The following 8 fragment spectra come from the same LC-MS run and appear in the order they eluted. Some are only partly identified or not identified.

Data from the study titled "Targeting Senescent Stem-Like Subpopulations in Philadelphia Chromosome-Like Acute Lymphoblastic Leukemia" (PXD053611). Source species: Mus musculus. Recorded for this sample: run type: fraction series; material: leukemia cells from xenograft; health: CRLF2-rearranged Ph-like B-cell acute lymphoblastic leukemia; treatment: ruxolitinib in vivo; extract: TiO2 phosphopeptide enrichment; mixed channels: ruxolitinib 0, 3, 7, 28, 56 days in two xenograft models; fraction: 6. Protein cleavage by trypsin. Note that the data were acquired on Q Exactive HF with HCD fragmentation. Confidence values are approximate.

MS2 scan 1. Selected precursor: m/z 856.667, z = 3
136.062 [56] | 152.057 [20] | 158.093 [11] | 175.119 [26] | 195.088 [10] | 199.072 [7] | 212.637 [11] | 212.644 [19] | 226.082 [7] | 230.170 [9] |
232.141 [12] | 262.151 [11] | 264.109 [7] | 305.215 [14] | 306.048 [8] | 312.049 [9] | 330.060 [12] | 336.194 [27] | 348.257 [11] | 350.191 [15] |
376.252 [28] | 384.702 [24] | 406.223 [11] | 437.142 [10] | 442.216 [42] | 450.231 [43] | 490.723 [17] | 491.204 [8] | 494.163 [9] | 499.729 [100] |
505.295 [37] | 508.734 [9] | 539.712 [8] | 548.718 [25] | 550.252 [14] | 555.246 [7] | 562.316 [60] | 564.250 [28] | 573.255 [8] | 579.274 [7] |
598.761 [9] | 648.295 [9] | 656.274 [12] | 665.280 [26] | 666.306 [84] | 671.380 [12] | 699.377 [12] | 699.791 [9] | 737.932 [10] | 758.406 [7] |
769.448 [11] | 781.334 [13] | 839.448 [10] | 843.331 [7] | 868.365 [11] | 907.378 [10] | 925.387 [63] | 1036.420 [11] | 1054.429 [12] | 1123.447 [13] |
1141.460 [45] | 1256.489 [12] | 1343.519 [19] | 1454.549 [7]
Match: [TMTpro]-AEGHS[Phospho]DEESDSEGSDSESSSR [very likely]
Backbone bonds with an ion: 7 of 20; Observed mass: 2566.979 Da
Fragment assignments: 562.316 [b3], 442.216 [b6-H3PO4²⁺], 505.295 [b2], 376.252 [b1], 175.119 [y1], 384.702 [b5-H3PO4²⁺], 350.191 [b4²⁺], 305.215 [whole tag], 671.380 [a4], 699.377 [b4], 262.151 [y2], 158.093 [y1-NH3], 348.257 [a1], 491.204 [b6²⁺]

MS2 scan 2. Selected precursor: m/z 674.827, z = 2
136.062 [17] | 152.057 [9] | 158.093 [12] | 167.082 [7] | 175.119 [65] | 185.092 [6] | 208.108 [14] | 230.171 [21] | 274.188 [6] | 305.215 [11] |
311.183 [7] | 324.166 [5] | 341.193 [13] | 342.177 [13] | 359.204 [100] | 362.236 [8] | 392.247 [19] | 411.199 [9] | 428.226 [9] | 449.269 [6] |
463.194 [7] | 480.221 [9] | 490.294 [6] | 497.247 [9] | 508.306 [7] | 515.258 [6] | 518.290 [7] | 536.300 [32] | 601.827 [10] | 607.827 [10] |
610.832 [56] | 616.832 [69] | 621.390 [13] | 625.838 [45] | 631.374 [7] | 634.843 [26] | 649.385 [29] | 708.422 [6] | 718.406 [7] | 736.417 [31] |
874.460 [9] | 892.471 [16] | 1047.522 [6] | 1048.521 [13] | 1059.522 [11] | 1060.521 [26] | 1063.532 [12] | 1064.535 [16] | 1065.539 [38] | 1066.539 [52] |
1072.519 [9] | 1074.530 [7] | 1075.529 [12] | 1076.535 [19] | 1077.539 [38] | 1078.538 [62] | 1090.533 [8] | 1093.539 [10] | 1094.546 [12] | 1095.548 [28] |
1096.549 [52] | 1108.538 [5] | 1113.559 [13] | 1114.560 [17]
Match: [TMTpro]-SGSISSS[Phospho]PSR [very likely]
Backbone bonds with an ion: 7 of 9; Observed mass: 1347.639 Da
Fragment assignments: 359.204 [y3], 175.119 [y1], 625.838 [precursor-H3PO4²⁺], 536.300 [b3], 736.417 [b5], 649.385 [b4], 392.247 [b1], 892.471 [b7-H3PO4], 342.177 [y3-NH3], 621.390 [a4], 341.193 [y3-H2O], 158.093 [y1-NH3], 305.215 [whole tag], 428.226 [y4-H3PO4], 718.406 [b5-H2O], 631.374 [b4-H2O], 508.306 [a3], 518.290 [b3-H2O], 449.269 [b2], 708.422 [a5], 515.258 [y5-H3PO4]

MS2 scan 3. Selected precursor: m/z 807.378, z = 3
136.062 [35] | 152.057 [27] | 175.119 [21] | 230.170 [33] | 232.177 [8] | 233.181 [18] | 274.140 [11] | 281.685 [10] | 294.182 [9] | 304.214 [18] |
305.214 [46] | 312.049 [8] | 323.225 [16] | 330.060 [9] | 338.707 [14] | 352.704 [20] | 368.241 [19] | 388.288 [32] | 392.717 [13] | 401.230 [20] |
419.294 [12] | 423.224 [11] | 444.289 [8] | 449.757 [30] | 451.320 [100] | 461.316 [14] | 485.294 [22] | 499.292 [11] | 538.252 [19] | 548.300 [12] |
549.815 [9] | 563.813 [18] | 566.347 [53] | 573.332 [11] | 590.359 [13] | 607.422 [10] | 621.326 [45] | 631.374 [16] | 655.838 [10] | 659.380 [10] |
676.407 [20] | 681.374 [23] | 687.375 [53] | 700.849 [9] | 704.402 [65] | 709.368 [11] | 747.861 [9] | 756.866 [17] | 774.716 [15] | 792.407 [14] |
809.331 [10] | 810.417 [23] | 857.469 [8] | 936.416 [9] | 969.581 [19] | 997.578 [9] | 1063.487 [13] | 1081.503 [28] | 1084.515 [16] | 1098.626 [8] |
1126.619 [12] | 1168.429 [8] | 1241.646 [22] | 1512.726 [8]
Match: [TMTpro]-RENPPVEDS[Phospho]SDEDDK[TMTpro] [very likely]; else [TMTpro]-RENPPVEDSS[Phospho]DEDDK[TMTpro] [long shot]
Backbone bonds with an ion: 12 of 14; Observed mass: 2419.112 Da
Fragment assignments (top candidate): 451.320 [y1], 704.402 [b3], 687.375 [b3-NH3], 566.347 [y2], 305.214 [whole tag], 621.326 [b8²⁺], 449.757 [b5²⁺], 1081.503 [y7-H3PO4], 681.374 [y3], 810.417 [y4], 1241.646 [b8], 676.407 [a3], 352.704 [b3²⁺], 401.230 [b4²⁺], 969.581 [a6], 538.252 [internal PPVED], 563.813 [b7²⁺], 756.866 [b11-H3PO4²⁺], 774.716 [precursor-H3PO4³⁺], 461.316 [b1], 792.407 [y4-H2O], 392.717 [b4-NH3²⁺], 590.359 [b2], 1126.619 [b7], 499.292 [b6²⁺], 423.224 [internal PPVE], 573.332 [b2-NH3], 655.838 [b9-H3PO4²⁺], 294.182 [internal PPV], 936.416 [b14-H3PO4²⁺], 997.578 [b6], 1098.626 [a7], 1512.726 [b11-H3PO4]

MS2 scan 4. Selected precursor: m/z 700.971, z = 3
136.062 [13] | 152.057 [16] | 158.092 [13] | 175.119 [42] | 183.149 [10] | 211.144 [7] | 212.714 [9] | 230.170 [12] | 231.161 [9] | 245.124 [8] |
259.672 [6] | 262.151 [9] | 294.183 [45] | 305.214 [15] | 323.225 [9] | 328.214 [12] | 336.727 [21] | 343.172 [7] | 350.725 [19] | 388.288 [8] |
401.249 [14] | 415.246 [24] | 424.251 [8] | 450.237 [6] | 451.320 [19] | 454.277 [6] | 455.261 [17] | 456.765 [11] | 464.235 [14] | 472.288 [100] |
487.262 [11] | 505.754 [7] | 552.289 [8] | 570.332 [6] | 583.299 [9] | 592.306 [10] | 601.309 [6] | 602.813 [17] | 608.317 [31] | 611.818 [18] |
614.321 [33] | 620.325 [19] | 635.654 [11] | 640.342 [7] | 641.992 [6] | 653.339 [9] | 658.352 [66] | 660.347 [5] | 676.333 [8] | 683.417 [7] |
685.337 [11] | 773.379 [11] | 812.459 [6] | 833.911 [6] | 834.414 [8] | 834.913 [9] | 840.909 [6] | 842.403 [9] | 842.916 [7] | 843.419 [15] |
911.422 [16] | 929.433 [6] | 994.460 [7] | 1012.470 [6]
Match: [TMTpro]-RGS[Phospho]LEM[Oxidation]SS[Phospho]DGEPLSR [very likely]; else [TMTpro]-RGS[Phospho]LEM[Oxidation]S[Phospho]SDGEPLSR [long shot]
Backbone bonds with an ion: 9 of 14; Observed mass: 2099.891 Da
Fragment assignments (top candidate): 472.288 [y4], 658.352 [y6], 294.183 [b3-H3PO4²⁺], 175.119 [y1], 415.246 [b5-H3PO4²⁺], 350.725 [b4-H3PO4²⁺], 455.261 [y4-NH3], 305.214 [whole tag], 464.235 [b5²⁺], 158.092 [y1-NH3], 685.337 [b3], 773.379 [y7], 183.149 [internal PL-CO], 842.403 [y8-H3PO4], 262.151 [y2], 231.161 [b1²⁺], 245.124 [y2-NH3], 640.342 [y6-H2O], 343.172 [b3²⁺], 211.144 [internal PL], 929.433 [y9-H3PO4], 259.672 [b2²⁺], 454.277 [y4-H2O]

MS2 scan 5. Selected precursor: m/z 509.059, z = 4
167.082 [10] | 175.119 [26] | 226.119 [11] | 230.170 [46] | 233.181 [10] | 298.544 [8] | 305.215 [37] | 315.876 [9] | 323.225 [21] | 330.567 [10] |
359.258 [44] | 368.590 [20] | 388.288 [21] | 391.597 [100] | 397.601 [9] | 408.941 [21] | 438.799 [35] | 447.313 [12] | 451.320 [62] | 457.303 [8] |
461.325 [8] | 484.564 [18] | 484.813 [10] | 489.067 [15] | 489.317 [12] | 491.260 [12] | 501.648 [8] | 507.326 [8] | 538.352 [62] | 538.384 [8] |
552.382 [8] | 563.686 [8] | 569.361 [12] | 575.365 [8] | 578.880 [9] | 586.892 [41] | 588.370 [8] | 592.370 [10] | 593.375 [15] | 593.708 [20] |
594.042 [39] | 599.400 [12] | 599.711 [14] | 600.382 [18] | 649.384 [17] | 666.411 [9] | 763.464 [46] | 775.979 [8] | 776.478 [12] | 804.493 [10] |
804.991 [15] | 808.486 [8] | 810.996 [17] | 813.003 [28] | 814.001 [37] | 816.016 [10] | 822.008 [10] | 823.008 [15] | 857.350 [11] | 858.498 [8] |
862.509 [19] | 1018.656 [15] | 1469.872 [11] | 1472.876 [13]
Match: [TMTpro]-K[TMTpro]RPLS[Phospho]PQSK[TMTpro] [near certain]
Backbone bonds with an ion: 6 of 8; Observed mass: 2032.207 Da
Fragment assignments: 538.352 [y2], 451.320 [y1], 763.464 [y4], 586.892 [b5-H3PO4²⁺], 305.215 [whole tag], 438.799 [b2-NH3²⁺], 368.590 [b4³⁺], 484.564 [precursor-H3PO4⁴⁺], 649.384 [y3-NH3], 447.313 [b2²⁺], 484.813 [precursor-H3PO4⁴⁺ M+1], 666.411 [y3], 298.544 [b2³⁺], 552.382 [b4²⁺]

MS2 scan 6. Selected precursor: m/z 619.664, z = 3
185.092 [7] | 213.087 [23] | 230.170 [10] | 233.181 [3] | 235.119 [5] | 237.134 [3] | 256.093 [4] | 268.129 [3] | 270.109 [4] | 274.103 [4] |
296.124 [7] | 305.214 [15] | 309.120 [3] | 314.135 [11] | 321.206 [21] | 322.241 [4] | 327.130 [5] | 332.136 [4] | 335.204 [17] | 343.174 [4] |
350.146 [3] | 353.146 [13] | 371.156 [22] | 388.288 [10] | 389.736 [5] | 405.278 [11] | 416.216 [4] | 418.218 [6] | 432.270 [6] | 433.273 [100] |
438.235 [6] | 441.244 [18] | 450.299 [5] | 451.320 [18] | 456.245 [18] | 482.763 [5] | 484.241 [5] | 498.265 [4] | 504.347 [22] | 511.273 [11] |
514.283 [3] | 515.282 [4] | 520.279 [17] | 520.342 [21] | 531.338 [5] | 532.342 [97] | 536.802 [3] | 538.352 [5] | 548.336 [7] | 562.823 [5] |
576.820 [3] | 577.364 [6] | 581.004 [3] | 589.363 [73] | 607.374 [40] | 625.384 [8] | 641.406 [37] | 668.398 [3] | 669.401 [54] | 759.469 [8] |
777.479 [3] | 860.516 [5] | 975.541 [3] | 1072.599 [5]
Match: [TMTpro]-QVHPDT[Phospho]GISSK[TMTpro] [toss-up]; else [TMTpro]-QVHPDTGIS[Phospho]SK[TMTpro] [long shot]; else [TMTpro]-QVHPDTGISS[Phospho]K[TMTpro] [long shot]
Observed mass: 1855.970 Da
Fragment assignments (top candidate): 433.273 [b1], 532.342 [b2], 669.401 [b3], 607.374 [y3-H2O], 641.406 [a3], 213.087 [internal PD], 504.347 [a2], 520.342 [y2-H2O], 451.320 [y1], 441.244 [b5²⁺], 335.204 [b3²⁺], 305.214 [whole tag], 405.278 [a1], 511.273 [b7-H3PO4²⁺], 625.384 [y3], 185.092 [internal PD-CO], 235.119 [internal HP], 482.763 [b6-H3PO4²⁺], 389.736 [y5-NH3²⁺], 538.352 [y2], 777.479 [y5-H2O], 350.146 [internal HPD], 237.134 [internal VH]

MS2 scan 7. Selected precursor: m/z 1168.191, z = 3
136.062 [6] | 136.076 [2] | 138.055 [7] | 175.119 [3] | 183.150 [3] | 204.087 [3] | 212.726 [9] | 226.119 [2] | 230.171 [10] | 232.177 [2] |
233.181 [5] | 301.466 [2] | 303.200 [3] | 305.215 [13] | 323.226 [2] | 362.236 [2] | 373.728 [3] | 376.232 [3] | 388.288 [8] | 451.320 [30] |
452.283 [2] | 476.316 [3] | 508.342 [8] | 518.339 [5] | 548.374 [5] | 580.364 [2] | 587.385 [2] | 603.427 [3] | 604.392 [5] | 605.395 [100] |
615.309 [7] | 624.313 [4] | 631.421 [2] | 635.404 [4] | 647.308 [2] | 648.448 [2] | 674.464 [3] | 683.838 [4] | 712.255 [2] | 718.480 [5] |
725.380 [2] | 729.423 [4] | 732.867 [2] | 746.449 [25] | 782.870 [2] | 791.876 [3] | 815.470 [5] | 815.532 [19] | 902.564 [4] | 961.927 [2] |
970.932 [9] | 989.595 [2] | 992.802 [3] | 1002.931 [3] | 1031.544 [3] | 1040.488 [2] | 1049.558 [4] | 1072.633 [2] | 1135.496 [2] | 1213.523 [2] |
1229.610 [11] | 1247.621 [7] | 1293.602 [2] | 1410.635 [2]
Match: [TMTpro]-GRLDS[Phospho]SEM[Oxidation]DHSENEDYTM[Oxidation]SSPLPGK[TMTpro] [toss-up]; else [TMTpro]-GRLDSS[Phospho]EM[Oxidation]DHSENEDYTM[Oxidation]SSPLPGK[TMTpro] [long shot]; else [TMTpro]-GRLDSSEM[Oxidation]DHS[Phospho]ENEDYTM[Oxidation]SSPLPGK[TMTpro] [long shot]
Observed mass: 3501.551 Da
Fragment assignments (top candidate): 605.395 [y3], 451.320 [y1], 746.449 [b4], 815.532 [y5], 305.215 [whole tag], 508.342 [y2], 815.470 [b5-H3PO4], 718.480 [y4], 518.339 [b2], 902.564 [y6], 729.423 [b4-NH3], 1002.931 [b15-H3PO4²⁺], 1031.544 [b7-H3PO4], 373.728 [b4²⁺], 603.427 [a3], 303.200 [y3²⁺], 136.076 [imm. Y], 587.385 [y3-H2O], 647.308 [b9-H3PO4²⁺], 362.236 [b1], 1072.633 [y8-CH4SO], 631.421 [b3], 989.595 [y7], 1293.602 [b9-H3PO4]

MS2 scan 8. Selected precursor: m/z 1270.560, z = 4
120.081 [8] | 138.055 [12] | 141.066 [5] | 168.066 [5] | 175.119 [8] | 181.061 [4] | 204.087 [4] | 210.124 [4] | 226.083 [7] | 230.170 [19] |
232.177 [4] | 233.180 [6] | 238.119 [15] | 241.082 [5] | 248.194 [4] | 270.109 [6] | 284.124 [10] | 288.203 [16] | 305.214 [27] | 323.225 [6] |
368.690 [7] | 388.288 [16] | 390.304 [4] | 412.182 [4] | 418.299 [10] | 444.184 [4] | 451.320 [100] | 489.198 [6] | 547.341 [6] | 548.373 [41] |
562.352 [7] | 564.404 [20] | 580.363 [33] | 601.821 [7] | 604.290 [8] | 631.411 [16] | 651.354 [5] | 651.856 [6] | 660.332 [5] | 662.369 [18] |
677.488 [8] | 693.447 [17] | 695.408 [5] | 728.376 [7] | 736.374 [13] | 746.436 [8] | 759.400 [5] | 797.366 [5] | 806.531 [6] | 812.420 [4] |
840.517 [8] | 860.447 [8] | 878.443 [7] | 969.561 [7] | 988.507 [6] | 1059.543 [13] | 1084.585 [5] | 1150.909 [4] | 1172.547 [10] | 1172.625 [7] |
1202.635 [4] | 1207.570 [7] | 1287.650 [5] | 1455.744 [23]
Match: [TMTpro]-RC[Carbamidomethyl]DVQEDSEGSETDDNK[TMTpro]DS[Phospho]T[Phospho]PFEDNEVQDEFLEK[TMTpro] [long shot]; else [TMTpro]-RC[Carbamidomethyl]DVQEDSEGS[Phospho]ETDDNK[TMTpro]DST[Phospho]PFEDNEVQDEFLEK[TMTpro] [long shot]; else [TMTpro]-RC[Carbamidomethyl]DVQEDS[Phospho]EGSETDDNK[TMTpro]DST[Phospho]PFEDNEVQDEFLEK[TMTpro] [long shot]; else [TMTpro]-RC[Carbamidomethyl]DVQEDSEGSET[Phospho]DDNK[TMTpro]DST[Phospho]PFEDNEVQDEFLEK[TMTpro] [long shot]
Observed mass: 5078.211 Da
Fragment assignments (top candidate): 451.320 [y1], 580.363 [y2], 305.214 [whole tag], 693.447 [y3], 736.374 [b3], 840.517 [y4], 120.081 [imm. F], 604.290 [b7²⁺], 969.561 [y5], 1207.570 [b7], 562.352 [y2-H2O], 368.690 [b3²⁺], 489.198 [internal PFED], 1084.585 [y6]